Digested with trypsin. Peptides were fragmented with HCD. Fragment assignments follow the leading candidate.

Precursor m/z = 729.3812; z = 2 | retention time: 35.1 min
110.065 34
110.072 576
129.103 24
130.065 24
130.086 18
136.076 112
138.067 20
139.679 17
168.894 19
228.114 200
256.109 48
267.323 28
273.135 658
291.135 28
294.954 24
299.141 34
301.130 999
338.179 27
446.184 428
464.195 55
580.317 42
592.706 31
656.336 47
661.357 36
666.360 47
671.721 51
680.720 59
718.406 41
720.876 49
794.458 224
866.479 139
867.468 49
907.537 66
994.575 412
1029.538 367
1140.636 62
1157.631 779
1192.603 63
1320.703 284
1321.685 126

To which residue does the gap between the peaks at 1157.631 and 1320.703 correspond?
The gap equals 163.072 and corresponds to tyrosine (Y), which has a residue mass of 163.063.

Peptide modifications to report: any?
No.

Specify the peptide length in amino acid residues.
11 residues long.

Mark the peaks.
b2+ (301.130); y9+ (1157.631); a2+ (273.135); H immonium (110.072); b3-H2O+ (446.184); y8+ (994.575); y10+ (1320.703); y6+ (794.458); Y immonium (136.076); y7+ (907.537); b3+ (464.195); parent-NH3++ (720.876); b10++ (656.336); y4+ (580.317); y1-H2O+ (129.103); y1-NH3+ (130.086)

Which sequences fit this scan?
HYYSITINYRK (99%)

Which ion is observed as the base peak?
m/z 301.130, ion b2+, the first 2 residues (HY), charge 1+.